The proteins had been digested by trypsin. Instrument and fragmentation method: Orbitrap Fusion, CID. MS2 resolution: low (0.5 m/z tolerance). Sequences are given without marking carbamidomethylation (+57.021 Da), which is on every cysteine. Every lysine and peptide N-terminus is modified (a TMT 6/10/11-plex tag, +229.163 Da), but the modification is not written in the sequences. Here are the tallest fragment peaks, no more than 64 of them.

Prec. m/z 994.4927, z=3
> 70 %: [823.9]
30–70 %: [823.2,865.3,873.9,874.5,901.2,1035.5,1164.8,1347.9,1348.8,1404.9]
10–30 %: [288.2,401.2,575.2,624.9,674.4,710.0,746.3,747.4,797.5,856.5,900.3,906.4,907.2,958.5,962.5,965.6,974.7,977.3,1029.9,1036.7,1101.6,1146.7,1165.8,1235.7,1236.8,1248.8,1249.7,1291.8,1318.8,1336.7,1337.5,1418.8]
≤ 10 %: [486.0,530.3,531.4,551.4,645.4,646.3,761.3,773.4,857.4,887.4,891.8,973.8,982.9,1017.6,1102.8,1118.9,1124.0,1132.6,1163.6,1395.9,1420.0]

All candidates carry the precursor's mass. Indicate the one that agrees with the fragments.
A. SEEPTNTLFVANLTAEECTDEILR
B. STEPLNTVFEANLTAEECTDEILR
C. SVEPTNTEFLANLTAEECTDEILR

Candidate A. For the b and y ions, the match counts are 17 for A, 12 for B and 15 for C.

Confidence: secure
Labelled peaks: 288.2 [y(2)]; 401.2 [y(3)]; 530.3 [y(4)]; 575.2 [b(3)]; 645.4 [y(5)]; 746.3 [y(6)]; 823.9 [b(13)^2]; 865.3 [b(14)-H2O^2]; 873.9 [b(14)^2]; 887.4 [b(6)]; 906.4 [y(7)]; 907.2 [y(7) isotope]; 1017.6 [y(8)-H2O]; 1029.9 [b(17)-H2O^2]; 1035.5 [y(8)]; 1101.6 [b(8)]; 1118.9 [b(18)^2]; 1146.7 [y(20)-H2O^2 or y(9)-H2O]; 1164.8 [y(9)]; 1165.8 [y(9) isotope]; 1235.7 [y(10)]; 1236.8 [y(10) isotope]; 1248.8 [b(9)]; 1249.7 [b(9) isotope]; 1318.8 [y(11)-H2O]; 1336.7 [y(11)]; 1337.5 [y(11) isotope]; 1347.9 [b(22)^2 or b(10)]; 1418.8 [b(11)]; 1420.0 [b(11) isotope]